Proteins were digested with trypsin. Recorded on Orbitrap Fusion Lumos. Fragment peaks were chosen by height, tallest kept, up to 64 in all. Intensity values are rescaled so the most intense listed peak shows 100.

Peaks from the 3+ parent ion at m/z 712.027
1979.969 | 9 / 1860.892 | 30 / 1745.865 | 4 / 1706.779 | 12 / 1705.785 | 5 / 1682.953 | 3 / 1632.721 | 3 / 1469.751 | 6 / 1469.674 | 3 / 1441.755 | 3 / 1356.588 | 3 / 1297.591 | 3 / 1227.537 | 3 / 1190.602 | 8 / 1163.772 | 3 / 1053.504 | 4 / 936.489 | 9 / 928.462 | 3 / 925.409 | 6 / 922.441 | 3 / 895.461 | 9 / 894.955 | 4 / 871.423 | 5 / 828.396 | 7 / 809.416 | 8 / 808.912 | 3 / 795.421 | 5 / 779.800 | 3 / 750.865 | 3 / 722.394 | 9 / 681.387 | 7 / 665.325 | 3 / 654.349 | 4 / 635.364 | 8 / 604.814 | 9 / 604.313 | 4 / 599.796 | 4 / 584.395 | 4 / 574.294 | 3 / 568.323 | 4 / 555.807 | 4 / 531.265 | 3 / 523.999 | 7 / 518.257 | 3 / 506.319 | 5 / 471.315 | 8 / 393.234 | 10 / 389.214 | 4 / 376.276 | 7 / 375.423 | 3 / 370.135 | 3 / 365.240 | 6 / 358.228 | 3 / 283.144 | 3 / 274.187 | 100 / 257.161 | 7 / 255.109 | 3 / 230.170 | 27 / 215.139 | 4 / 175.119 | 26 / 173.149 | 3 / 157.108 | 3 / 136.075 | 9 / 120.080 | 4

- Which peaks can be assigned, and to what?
  y1 (175.119) | y2 (274.187) | y3 (389.214) | y4 (518.257) | y5 (665.325) | y6 (828.396) | y9(2+) (599.796) | y14(2+) (871.423) | b1 (393.234) | b2 (506.319) | b3 (635.364) | b4 (722.394) | b6 (936.489) | b8(2+) (604.313) | b10 (1469.751) | b11(2+) (808.912) | b12 (1745.865) | b13 (1860.892) | y1-H2O (157.108) | y2-NH3 (257.161) | b8-NH3 (1190.602) | b13-NH3(2+) (922.441) | a1 (365.240) | a10 (1441.755) | immonium F (120.080) | immonium Y (136.075) | tag ion (230.170)

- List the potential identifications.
  (tmt)-YIESVDRDVYFEDVR
Estimated confidence: 0.99
Lower-ranked matches: none in contention

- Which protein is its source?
  Eukaryotic elongation factor 2 kinase (EEF2K, A0A8C0RMY7), residues 172 to 186.

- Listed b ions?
  b1, b2, b3, b4, b6, b8, b10, b11, b12 and b13.

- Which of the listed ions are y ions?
  y1, y2, y3, y4, y5, y6, y9 and y14.